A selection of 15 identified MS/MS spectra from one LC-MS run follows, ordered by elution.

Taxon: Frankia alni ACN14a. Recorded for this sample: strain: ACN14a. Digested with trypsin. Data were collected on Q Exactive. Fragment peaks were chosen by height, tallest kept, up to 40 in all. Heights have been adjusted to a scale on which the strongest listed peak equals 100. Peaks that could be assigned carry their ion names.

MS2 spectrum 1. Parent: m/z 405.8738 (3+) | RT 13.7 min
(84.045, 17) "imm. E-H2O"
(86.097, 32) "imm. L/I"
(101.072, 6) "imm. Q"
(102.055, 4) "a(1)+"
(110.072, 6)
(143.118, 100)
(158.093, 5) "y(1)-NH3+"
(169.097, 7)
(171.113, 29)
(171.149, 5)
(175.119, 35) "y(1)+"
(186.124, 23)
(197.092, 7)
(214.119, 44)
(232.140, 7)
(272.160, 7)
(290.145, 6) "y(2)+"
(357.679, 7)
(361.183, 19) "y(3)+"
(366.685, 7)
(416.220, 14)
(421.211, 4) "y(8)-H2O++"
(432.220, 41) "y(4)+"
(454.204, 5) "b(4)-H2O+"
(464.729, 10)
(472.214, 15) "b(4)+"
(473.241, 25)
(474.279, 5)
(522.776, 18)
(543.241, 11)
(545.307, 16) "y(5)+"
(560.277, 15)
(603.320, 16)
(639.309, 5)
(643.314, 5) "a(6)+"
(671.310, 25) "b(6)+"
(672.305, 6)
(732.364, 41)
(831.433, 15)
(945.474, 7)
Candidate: ERADAQLAADR, 0.99
Mods: none
Elemental formula: C48H82N18O19
Precursor neutral mass: 1214.600 Da

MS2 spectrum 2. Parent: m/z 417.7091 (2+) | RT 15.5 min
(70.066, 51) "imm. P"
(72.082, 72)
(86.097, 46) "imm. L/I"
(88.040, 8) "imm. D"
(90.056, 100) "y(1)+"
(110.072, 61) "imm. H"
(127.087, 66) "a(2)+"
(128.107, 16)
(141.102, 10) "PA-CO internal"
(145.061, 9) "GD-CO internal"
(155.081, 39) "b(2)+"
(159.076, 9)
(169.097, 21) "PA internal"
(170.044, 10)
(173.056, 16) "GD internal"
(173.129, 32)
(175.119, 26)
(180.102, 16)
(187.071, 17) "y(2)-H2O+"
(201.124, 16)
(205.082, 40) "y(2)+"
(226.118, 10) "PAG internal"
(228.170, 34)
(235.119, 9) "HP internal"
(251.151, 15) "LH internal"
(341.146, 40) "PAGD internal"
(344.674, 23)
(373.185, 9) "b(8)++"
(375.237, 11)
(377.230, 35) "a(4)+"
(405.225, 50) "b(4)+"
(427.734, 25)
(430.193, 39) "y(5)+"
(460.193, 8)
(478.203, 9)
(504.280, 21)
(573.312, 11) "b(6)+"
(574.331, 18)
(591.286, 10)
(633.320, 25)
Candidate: GPLHPAGDA, 0.99
Mods: none
Elemental formula: C36H55N11O12
Precursor neutral mass: 833.404 Da

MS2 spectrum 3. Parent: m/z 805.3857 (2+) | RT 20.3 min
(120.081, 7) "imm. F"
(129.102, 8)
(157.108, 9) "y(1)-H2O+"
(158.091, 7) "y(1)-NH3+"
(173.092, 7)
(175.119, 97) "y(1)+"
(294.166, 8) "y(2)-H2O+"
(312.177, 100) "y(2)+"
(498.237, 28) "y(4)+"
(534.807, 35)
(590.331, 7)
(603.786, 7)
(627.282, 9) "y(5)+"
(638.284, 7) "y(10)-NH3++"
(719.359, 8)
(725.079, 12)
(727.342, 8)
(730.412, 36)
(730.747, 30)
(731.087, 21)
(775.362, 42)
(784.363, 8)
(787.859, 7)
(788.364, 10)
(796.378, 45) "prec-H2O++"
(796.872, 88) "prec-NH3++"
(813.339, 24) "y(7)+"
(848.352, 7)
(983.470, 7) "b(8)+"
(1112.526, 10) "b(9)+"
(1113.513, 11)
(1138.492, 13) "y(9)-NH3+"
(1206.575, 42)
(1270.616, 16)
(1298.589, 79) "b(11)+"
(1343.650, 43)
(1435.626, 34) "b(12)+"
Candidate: VAFHWRGEEGEHR, 0.90
Mods: none
Elemental formula: C71H100N24O20
Precursor neutral mass: 1608.757 Da

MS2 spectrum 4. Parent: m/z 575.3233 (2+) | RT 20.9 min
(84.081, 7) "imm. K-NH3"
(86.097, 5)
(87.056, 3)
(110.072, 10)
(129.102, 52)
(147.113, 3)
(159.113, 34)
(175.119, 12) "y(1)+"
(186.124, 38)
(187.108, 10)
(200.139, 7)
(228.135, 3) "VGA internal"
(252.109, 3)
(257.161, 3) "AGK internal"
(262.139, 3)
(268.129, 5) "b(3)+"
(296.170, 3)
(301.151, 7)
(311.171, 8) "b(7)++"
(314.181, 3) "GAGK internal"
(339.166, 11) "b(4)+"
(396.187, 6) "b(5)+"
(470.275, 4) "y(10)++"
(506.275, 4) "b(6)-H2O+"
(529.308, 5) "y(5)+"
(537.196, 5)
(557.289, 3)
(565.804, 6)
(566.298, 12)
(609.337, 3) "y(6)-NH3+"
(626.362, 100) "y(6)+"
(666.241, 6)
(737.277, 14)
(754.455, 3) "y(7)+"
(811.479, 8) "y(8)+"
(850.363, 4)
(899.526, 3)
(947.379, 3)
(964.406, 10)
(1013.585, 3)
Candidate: (pyro)-QVGAGKPGPVTR, 0.99
Mods: cyclisation to pyroglutamate on the N-terminus
Elemental formula: C50H84N16O15
Precursor neutral mass: 1148.632 Da
Likely co-fragmented peptide: SVNLAEC(cam)DDK [z=2] - y(1)+ at 147.113, b(2)+ at 187.108, y(2)+ at 262.139, b(3)+ at 301.151, y(4)+ at 537.196, y(5)+ at 666.241, y(6)+ at 737.277, y(7)+ at 850.363, y(8)+ at 964.406

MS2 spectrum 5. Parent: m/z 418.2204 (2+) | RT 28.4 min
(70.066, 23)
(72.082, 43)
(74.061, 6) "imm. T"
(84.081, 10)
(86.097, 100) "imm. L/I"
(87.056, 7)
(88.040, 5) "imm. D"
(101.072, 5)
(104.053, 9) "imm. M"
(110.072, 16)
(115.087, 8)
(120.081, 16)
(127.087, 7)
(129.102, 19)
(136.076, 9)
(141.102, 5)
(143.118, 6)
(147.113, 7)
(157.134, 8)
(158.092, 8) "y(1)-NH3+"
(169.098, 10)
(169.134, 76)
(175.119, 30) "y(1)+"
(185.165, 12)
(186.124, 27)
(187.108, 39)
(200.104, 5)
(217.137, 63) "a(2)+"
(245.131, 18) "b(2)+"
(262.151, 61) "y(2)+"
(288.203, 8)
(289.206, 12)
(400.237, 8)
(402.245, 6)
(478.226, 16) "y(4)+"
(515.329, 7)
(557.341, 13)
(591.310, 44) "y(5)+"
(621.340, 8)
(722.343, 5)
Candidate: LMLTDSR, 0.99
Mods: none
Elemental formula: C34H62N10O12S
Precursor neutral mass: 834.426 Da

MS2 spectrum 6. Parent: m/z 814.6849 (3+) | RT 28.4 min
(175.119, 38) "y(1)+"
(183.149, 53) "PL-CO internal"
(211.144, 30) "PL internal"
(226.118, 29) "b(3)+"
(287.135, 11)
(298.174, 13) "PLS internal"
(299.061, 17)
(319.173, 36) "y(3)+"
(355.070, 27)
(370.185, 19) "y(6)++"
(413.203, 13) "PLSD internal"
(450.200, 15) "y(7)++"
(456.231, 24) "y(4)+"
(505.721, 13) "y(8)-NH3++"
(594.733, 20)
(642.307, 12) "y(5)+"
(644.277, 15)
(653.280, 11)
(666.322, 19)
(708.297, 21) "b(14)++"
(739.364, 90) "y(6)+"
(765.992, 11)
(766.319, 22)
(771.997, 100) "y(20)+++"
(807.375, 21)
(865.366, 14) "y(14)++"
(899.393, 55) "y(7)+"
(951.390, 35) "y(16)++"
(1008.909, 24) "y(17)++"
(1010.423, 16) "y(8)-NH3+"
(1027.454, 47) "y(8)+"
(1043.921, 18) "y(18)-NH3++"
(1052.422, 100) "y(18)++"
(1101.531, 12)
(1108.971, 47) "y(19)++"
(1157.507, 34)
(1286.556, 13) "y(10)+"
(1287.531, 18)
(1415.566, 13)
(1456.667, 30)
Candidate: GAPLSDGDRDGDC(cam)VQC(cam)PWHGSR, 0.99
Mods: carbamidomethylation on C13 and carbamidomethylation on C16
Elemental formula: C98H148N34O36S2
Precursor neutral mass: 2441.033 Da

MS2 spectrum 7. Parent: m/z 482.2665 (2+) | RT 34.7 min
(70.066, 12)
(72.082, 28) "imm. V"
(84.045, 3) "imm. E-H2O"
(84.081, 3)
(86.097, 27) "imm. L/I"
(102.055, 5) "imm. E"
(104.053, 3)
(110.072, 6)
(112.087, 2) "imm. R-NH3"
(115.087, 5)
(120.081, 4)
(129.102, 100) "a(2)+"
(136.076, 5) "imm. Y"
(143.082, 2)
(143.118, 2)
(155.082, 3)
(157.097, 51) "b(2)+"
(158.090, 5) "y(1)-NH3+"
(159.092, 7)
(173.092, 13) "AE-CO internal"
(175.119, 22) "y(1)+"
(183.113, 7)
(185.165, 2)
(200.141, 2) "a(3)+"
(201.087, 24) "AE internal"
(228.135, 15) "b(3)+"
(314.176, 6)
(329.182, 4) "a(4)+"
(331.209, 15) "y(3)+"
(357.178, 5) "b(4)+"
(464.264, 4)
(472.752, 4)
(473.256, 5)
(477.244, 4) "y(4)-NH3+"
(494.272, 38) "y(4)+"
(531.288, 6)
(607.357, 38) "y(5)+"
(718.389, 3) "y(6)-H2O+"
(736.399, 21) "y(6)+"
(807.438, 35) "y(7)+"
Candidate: GVAEIYGVR, 0.99
Mods: none
Elemental formula: C43H70N12O13
Precursor neutral mass: 962.518 Da

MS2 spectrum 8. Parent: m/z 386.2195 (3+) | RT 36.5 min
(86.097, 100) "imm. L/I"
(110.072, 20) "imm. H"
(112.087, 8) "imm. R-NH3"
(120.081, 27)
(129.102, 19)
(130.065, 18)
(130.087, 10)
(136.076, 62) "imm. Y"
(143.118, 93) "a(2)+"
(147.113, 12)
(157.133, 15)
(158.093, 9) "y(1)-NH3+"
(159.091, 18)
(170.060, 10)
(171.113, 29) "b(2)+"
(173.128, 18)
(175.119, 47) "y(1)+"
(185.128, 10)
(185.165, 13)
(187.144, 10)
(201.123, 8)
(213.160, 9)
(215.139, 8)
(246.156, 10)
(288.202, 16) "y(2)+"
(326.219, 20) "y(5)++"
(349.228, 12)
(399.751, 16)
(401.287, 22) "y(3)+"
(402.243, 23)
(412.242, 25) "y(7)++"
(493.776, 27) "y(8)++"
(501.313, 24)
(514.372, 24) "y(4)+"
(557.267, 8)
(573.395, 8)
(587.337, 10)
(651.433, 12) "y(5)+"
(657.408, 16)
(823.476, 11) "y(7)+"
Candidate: AVYGDHLLLR, 0.99
Mods: none
Elemental formula: C53H85N15O14
Precursor neutral mass: 1155.637 Da

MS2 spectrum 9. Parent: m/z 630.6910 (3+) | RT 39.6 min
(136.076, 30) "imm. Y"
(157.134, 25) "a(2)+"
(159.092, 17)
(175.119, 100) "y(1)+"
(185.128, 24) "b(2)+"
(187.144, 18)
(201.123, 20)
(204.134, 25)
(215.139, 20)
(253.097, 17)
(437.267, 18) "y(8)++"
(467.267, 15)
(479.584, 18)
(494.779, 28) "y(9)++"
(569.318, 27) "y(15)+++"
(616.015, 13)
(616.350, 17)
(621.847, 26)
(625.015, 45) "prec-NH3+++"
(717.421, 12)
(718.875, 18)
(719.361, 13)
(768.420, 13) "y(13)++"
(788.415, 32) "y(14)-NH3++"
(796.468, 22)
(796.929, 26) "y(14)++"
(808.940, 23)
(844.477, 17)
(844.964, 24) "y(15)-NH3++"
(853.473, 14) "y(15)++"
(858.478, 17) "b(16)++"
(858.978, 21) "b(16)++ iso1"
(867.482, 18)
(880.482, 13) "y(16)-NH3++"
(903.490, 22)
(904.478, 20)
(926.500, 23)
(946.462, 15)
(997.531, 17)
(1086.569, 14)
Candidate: LAIGLYDRDTTGALVRR, 0.90
Mods: none
Elemental formula: C82H140N26O25
Precursor neutral mass: 1889.051 Da

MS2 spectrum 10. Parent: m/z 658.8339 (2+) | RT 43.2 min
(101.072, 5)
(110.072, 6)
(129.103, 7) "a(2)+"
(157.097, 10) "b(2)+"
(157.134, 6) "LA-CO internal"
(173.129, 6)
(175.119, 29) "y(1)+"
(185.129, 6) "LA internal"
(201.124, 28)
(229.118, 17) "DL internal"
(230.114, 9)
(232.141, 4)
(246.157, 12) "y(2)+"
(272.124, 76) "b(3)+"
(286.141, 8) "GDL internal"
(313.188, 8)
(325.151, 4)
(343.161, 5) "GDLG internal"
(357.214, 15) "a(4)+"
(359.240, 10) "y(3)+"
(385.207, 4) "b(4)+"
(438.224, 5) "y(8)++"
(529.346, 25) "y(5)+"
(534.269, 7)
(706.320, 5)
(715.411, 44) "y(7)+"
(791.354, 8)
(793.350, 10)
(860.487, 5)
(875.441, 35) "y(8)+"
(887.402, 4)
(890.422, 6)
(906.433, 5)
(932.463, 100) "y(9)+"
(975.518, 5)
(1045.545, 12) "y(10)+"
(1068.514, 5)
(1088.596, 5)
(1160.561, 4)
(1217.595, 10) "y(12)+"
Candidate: VGDLGC(cam)GEGLLAR, 0.99
Mods: carbamidomethylation on C6
Elemental formula: C54H93N17O19S
Precursor neutral mass: 1315.653 Da
Likely co-fragmented peptide: VTLDRC(cam)PPELSGDIMDR [z=3] - b(2)+ at 201.124, y(4)+ at 534.269, y(6)+ at 706.320, y(7)+ at 793.350, y(8)+ at 906.433, b(9)+ at 1068.514

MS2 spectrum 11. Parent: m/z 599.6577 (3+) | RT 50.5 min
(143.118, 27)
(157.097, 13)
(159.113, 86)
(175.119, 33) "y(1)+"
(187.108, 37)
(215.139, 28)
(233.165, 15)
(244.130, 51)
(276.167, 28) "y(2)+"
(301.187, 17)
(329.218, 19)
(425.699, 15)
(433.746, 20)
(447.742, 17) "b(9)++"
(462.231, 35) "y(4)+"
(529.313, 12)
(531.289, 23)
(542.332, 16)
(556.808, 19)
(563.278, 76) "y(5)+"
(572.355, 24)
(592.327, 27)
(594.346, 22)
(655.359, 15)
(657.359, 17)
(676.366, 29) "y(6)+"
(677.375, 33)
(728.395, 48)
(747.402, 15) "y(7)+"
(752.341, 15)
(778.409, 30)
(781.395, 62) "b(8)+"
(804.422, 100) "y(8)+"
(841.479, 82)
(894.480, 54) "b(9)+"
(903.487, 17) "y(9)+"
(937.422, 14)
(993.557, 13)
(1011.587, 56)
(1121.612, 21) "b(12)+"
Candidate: GAGVRPQDLVGAITGETR, 0.99
Mods: none
Elemental formula: C75H129N25O26
Precursor neutral mass: 1795.951 Da
Likely co-fragmented peptide: SVGILADLQGPK [z=2] - b(2)+ at 187.108, b(3)+ at 244.130, y(3)+ at 301.187, y(5)+ at 542.332, y(6)+ at 657.359, y(7)+ at 728.395, y(8)+ at 841.479, y(10)+ at 1011.587

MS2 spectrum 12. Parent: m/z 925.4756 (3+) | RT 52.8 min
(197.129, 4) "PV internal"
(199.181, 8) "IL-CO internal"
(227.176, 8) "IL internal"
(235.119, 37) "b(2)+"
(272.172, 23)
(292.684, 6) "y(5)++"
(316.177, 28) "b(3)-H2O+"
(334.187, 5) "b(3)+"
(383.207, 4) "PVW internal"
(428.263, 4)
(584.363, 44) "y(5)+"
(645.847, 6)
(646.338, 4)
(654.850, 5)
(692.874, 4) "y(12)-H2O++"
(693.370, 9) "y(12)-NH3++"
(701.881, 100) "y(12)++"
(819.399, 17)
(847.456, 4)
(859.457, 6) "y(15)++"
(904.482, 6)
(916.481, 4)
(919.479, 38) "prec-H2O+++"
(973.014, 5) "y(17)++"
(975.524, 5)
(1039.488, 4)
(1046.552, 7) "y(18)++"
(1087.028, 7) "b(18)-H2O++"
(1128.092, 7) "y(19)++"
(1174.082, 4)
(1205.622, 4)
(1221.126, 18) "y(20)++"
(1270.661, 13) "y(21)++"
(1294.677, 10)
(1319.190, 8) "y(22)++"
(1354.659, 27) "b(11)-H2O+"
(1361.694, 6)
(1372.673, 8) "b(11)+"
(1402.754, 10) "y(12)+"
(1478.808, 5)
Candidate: HPVWYFNILSDPHVELQDGPVRR, 0.90
Mods: none
Elemental formula: C128H188N36O34
Precursor neutral mass: 2773.405 Da

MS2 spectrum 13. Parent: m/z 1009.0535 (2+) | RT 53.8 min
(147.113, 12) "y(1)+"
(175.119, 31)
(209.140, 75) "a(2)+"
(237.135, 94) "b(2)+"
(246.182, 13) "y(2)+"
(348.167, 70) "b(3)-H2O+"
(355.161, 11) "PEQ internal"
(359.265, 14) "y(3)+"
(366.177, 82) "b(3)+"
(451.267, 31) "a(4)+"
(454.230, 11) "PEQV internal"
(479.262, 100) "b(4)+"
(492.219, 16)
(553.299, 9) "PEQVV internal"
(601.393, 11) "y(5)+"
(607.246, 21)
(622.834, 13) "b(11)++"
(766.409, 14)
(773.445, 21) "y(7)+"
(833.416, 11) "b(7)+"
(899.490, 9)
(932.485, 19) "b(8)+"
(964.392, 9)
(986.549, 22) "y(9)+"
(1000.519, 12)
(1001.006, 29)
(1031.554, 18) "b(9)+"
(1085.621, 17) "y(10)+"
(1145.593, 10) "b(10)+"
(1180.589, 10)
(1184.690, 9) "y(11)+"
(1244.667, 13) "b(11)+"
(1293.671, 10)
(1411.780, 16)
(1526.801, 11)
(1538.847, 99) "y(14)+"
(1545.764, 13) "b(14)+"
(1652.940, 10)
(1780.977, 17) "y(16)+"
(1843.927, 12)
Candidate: HVEIPEQVVNVGDEILVK, 0.99
Mods: none
Elemental formula: C90H149N23O29
Precursor neutral mass: 2016.092 Da

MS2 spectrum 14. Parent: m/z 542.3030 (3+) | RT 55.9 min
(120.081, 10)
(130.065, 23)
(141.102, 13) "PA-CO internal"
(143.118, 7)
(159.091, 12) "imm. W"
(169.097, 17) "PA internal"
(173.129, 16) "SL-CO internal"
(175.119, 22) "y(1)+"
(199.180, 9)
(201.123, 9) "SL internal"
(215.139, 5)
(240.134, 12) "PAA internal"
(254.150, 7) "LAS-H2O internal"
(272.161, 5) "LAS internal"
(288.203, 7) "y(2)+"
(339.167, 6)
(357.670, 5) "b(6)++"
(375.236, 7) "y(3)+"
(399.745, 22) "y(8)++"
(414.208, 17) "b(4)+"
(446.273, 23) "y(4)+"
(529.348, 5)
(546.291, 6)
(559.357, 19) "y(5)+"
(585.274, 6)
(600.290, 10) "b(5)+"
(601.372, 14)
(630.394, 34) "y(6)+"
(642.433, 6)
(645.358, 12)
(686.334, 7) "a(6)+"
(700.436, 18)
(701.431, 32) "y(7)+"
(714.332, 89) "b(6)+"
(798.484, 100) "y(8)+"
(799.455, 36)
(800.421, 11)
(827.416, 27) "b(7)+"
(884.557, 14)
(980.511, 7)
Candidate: DRAAWNLPAALASLR, 0.99
Mods: none
Elemental formula: C72H117N23O20
Precursor neutral mass: 1623.887 Da

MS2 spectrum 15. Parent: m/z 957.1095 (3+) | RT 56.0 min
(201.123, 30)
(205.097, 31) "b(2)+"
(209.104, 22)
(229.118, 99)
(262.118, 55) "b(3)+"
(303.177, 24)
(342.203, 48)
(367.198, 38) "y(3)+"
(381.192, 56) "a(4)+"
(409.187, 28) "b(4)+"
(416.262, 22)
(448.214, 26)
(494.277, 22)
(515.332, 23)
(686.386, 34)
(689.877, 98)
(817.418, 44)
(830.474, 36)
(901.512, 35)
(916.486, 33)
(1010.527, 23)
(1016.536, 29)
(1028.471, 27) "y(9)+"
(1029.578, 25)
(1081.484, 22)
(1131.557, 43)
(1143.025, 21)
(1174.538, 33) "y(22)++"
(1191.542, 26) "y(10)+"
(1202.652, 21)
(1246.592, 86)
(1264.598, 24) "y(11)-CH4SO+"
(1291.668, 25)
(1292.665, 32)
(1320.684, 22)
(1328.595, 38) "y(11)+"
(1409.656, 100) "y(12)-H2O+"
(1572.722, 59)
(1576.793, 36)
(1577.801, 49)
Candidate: GFGFISVDGGGSDVFVHYSAIQM(ox)DGYK, 0.90
Mods: oxidation on M23
Elemental formula: C130H185N31O41S
Precursor neutral mass: 2868.307 Da
Likely co-fragmented peptide: VEIYYDDDASLDVLAGR [z=2] - b(2)+ at 229.118, y(3)+ at 303.177, b(3)+ at 342.203, y(4)+ at 416.262, y(5)+ at 515.332, y(8)+ at 830.474, y(9)+ at 901.512, y(10)+ at 1016.536, y(11)+ at 1131.557, y(12)+ at 1246.592, y(14)+ at 1572.722